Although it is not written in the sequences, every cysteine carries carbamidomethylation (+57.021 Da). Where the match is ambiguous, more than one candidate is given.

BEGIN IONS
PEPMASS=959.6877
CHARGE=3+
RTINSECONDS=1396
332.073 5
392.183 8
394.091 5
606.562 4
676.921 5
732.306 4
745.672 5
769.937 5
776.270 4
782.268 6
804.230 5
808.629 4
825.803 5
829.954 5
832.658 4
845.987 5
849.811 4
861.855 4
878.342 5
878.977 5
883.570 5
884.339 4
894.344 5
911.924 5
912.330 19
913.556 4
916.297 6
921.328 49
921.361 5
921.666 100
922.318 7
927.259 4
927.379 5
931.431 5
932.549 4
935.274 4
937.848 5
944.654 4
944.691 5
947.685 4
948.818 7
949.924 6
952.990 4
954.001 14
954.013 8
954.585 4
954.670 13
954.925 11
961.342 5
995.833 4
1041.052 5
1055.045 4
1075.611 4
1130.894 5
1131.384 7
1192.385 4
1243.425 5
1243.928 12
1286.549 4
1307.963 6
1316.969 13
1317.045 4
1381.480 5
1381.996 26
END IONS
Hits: {"DTHEDHDTS[+79.9663]TENTDESNHDPQFEP": "15%", "DT[+79.9663]HEDHDTSTENTDESNHDPQFEP": "10%", "DTHEDHDTSTENTDES[+79.9663]NHDPQFEP": "10%", "DTHEDHDT[+79.9663]STENTDESNHDPQFEP": "5%", "something unlisted": "60%"}
The site of the modification is ambiguous.
Peak labels (top candidate):
392.183	y3
732.306	y6
782.268	b13²⁺
954.013	precursor-NH3³⁺
995.833	b17-H2O²⁺
1130.894	b19²⁺
1243.425	b21²⁺
1243.928	b21²⁺ 13C
1307.963	b22-H2O²⁺
1316.969	b22²⁺
1381.480	b23²⁺

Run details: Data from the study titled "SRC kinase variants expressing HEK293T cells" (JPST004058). Organism(s): Homo sapiens. The digesting enzyme was trypsin.